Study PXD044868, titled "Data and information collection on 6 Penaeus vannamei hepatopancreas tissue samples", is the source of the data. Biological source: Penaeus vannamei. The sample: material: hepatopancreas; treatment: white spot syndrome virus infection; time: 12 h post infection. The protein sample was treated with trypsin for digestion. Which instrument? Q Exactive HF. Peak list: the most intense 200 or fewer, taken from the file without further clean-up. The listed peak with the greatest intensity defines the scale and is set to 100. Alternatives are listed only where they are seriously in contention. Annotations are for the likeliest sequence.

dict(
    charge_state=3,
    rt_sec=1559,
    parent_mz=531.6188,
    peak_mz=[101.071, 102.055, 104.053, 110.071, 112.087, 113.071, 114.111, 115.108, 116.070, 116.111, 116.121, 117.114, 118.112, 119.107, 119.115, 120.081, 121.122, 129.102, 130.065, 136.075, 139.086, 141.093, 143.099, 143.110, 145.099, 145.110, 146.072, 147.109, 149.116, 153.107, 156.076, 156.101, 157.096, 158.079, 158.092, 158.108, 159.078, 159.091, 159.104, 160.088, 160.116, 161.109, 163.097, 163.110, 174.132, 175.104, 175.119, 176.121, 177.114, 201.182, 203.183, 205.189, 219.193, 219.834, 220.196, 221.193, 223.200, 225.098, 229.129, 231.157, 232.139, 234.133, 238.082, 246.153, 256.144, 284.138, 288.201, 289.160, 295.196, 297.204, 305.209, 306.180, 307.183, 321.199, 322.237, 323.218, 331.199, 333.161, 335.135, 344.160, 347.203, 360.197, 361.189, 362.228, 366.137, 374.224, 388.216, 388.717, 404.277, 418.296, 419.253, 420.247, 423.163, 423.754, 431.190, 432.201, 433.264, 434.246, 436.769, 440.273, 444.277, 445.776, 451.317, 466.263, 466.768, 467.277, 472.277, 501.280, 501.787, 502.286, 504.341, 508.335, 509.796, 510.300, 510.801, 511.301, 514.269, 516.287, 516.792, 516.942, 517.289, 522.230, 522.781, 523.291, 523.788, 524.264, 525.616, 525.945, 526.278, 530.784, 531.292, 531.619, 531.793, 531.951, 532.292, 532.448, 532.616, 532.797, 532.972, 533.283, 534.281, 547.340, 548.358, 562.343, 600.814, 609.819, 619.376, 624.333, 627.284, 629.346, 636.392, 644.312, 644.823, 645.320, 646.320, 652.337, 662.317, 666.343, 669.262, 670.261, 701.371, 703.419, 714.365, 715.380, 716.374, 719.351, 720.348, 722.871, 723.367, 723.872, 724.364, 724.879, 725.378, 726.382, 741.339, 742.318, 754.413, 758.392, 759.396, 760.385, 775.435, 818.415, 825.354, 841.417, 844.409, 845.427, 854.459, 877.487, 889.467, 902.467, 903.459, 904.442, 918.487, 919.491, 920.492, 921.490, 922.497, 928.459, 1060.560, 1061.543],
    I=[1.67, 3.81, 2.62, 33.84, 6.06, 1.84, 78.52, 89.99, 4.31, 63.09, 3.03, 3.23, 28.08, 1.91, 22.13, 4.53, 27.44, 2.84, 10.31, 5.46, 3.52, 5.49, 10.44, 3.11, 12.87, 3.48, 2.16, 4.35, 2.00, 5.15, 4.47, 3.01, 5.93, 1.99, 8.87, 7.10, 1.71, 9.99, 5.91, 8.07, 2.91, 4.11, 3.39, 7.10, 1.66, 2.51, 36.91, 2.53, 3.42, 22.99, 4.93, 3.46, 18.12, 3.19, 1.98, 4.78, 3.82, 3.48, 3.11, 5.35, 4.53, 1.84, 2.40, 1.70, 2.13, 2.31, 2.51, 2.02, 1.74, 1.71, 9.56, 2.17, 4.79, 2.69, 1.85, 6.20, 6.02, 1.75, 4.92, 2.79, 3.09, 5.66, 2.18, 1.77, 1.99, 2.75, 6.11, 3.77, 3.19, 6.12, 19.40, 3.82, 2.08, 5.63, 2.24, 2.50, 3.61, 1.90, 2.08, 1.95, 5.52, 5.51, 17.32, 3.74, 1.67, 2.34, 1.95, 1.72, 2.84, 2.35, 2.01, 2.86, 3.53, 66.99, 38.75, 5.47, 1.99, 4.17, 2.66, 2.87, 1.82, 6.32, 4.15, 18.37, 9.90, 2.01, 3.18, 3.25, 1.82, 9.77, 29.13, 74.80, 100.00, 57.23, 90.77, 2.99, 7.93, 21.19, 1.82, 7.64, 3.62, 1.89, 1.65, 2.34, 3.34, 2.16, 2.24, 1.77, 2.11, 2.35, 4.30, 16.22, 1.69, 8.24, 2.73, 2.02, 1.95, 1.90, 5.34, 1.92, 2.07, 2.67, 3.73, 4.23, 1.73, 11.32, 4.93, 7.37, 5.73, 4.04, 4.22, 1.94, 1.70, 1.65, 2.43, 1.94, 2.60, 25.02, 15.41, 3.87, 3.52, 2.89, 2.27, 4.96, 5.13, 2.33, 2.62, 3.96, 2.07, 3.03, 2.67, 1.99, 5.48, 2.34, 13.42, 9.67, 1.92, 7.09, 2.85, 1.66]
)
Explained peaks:
mz,ion
175.119,y1
246.153,y2
347.203,y3
533.283,y4
662.317,y5
719.351,y6
818.415,y7
231.157,b1 2+
331.199,b3 2+
775.435,b4
388.216,b4 2+
466.263,b6 2+
1060.560,b7
158.092,y1-NH3
229.129,y2-NH3
644.312,y5-H2O
525.616,precursor-H2O 3+
531.619,precursor 3+
102.055,Imm-E
112.087,Imm-R-NH3
159.091,Imm-W
114.111,tag reporter
115.108,tag reporter
116.111,tag reporter
116.121,tag reporter
117.114,tag reporter
118.112,tag reporter
119.107,tag reporter
119.115,tag reporter
121.122,tag reporter
176.121,y1 isotope
388.717,b4 2+ isotope
466.768,b6 2+ isotope
525.945,precursor-H2O 3+ isotope
526.278,precursor-H2O 3+ 2nd isotope
531.951,precursor 3+ isotope
534.281,y4 isotope
645.320,y5-H2O isotope
646.320,y5-H2O 2nd isotope
720.348,y6 isotope
Assignment: [iTRAQ8plex]-RAENVGEWTAR
Estimated confidence: confident, 99%
Mods: an iTRAQ 8-plex tag on the N-terminus
Mass error: -1.7 ppm
Protein match: Uncharacterized protein (C7M84_024342, A0A3R7QXX3)
Position in protein: 102-112
Observed mass: 1591.835 Da